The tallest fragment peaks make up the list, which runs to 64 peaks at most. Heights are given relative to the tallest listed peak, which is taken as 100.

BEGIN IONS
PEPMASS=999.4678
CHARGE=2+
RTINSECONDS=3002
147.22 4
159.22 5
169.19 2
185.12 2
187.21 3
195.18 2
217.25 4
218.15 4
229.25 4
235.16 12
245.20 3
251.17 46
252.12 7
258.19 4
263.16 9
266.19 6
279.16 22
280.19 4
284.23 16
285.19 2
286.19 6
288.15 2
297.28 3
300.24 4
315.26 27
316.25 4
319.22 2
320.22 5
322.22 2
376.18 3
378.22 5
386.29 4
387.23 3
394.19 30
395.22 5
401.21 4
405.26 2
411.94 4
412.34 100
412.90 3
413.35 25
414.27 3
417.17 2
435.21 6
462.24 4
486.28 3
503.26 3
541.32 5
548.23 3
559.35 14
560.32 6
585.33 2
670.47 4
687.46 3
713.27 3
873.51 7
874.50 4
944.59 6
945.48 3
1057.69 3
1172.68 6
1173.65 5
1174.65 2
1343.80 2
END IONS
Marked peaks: 147.22 [y1], 315.26 [y3], 412.34 [y4], 559.35 [y5], 687.46 [y6], 873.51 [y7], 944.59 [y8], 1057.69 [y9], 1172.68 [y10], 279.16 [b2], 394.19 [b3], 713.27 [b6], 297.28 [y3-H2O], 670.47 [y6-NH3], 376.18 [b3-H2O], 251.17 [a2], 159.22 [immonium W], 560.32 [y5 iso1], 874.50 [y7 iso1], 945.48 [y8 iso1], 1173.65 [y10 iso1]
Match: DYDFDGIDLAWQFPPAK
Confidence in the match: high
Molecular formula: C95H128N20O28
Monoisotopic mass: 1996.9207 Da
Precursor error: +0.2 ppm
Matched intensity: 60%
Bonds covered: 12 of 16
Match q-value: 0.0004
Cleavage: one end was not made by the enzyme

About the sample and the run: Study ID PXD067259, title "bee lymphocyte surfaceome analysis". Source species: Apis mellifera. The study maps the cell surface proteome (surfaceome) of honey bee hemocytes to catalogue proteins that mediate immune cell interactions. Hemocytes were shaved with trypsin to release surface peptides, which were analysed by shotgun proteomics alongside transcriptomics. Digestion enzyme: trypsin. Precursors were fragmented using HCD; instrument: Orbitrap Exploris 240. Fragments were measured at unit resolution, so match them within 0.5 m/z.